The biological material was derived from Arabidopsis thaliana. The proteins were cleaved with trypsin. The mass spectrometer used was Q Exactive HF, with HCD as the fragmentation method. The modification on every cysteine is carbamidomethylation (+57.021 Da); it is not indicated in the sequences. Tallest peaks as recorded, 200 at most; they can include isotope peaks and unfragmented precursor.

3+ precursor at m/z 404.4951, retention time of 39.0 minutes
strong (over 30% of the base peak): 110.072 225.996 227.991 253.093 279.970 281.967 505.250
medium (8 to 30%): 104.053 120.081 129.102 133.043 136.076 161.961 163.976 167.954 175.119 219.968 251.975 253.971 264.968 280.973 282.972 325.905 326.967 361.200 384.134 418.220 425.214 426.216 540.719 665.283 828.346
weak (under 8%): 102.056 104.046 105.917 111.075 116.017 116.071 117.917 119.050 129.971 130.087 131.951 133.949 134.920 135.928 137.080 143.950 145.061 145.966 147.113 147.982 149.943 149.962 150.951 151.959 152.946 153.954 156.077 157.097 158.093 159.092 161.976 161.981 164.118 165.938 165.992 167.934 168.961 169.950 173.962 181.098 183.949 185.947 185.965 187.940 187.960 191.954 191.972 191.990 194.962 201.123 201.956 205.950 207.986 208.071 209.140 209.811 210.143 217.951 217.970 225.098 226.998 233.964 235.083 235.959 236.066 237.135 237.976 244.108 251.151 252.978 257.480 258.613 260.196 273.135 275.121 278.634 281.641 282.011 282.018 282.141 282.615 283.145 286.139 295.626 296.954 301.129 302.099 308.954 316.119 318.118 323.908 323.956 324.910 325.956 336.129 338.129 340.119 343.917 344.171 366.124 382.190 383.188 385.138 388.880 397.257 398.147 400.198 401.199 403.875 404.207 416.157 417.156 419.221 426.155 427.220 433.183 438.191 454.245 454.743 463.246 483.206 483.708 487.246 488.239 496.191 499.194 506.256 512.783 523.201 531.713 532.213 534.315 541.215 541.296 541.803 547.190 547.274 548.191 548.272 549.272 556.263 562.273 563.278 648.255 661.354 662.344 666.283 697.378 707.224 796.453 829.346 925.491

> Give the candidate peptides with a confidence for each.
MDHYCSGWR
Match probability: 99%
Competing matches: nothing close

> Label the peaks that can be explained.
175.12 y_1 | 361.20 y_2 | 418.22 y_3 | 505.25 y_4 | 665.28 y_5 | 828.35 y_6 | 483.21 y_7^2 | 540.72 y_8^2 | 384.13 b_3 | 707.22 b_5 | 158.09 y_1-NH3 | 344.17 y_2-NH3 | 487.25 y_4-H2O | 648.26 y_5-NH3 | 531.71 y_8-H2O^2 | 366.12 b_3-H2O | 416.16 int(DHY) | 548.19 int(HYCS) | 104.05 immonium M | 110.07 immonium H | 133.04 immonium C(cam) | 136.08 immonium Y | 159.09 immonium W | 111.08 immonium H iso1 | 137.08 immonium Y iso1 | 385.14 b_3 iso1 | 419.22 y_3 iso1 | 483.71 y_7^2 iso1 | 506.26 y_4 iso1 | 532.21 y_8-H2O^2 iso1 | 666.28 y_5 iso1 | 829.35 y_6 iso1

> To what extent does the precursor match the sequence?
The theoretical m/z is 404.4955, which gives an error of -1.1 ppm.